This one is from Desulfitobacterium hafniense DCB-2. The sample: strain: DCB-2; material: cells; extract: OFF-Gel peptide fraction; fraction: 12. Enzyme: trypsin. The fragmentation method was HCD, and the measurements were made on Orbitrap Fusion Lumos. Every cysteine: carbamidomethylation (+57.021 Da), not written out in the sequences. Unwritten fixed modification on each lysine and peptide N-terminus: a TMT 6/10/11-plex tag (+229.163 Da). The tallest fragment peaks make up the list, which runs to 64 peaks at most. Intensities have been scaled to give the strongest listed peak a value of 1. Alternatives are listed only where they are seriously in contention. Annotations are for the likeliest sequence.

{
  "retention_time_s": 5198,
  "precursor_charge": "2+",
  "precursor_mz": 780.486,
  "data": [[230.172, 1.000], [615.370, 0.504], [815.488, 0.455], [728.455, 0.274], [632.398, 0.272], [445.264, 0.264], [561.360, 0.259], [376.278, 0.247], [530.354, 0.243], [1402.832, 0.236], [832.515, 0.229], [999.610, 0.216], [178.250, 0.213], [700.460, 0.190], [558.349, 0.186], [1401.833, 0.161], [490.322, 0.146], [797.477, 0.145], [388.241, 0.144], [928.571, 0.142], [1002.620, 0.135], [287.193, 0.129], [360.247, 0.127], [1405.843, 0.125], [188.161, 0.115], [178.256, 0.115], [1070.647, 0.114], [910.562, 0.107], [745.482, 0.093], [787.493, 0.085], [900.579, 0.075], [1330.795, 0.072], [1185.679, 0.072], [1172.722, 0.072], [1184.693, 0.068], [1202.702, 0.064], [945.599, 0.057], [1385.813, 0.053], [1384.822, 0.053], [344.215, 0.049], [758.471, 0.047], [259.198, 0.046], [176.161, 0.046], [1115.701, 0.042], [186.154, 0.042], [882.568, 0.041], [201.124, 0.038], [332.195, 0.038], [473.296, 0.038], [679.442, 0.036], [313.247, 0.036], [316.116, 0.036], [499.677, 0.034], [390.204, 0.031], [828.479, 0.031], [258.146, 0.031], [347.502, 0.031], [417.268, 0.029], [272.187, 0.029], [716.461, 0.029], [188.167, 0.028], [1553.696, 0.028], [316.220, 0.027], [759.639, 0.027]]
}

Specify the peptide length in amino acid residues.
Length: 12 residues.

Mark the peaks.
376.28 [y1] | 490.32 [y2] | 561.36 [y3] | 632.40 [y4] | 745.48 [y5] | 832.52 [y6] | 945.60 [y7] | 1002.62 [y8] | 1115.70 [y9] | 1172.72 [y10] | 287.19 [b1] | 388.24 [b2] | 445.26 [b3] | 558.35 [b4] | 615.37 [b5] | 728.46 [b6] | 815.49 [b7] | 928.57 [b8] | 999.61 [b9] | 1070.65 [b10] | 1184.69 [b11] | 797.48 [b7-H2O] | 910.56 [b8-H2O] | 259.20 [a1] | 360.25 [a2] | 417.27 [a3] | 530.35 [a4] | 700.46 [a6] | 787.49 [a7] | 900.58 [a8] | 201.12 [int. IS] | 258.15 [int. GIS] | 230.17 [whole tag]

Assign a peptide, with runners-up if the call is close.
GTGLGISIAANK
Estimated probability: 0.99